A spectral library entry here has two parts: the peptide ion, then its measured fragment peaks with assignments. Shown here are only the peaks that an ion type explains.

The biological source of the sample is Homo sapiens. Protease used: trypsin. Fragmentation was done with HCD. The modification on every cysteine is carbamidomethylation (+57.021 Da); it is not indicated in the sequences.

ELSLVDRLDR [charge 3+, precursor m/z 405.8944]
756.393,9 y6-NH3
657.328,9 y5-NH3
543.818,5 y9^2+
487.273,100 y8^2+
478.764,3 y8-NH3^2+
478.268,5 y8-H2O^2+
443.758,32 y7^2+
403.228,3 y3
387.215,78 y6^2+
385.217,2 y3-H2O
378.703,3 y6-NH3^2+
337.681,22 y5^2+
329.167,1 y5-NH3^2+
312.155,5 b3-H2O
290.145,2 y2
280.169,25 y4^2+
225.122,9 b2-H2O
215.138,23 a2
201.123,12 internal LS
175.118,31 y1
173.128,35 internal LS-CO
158.092,1 y1-NH3
112.087,5 imm(R-NH3)
102.055,8 a1
Estimated confidence: near certain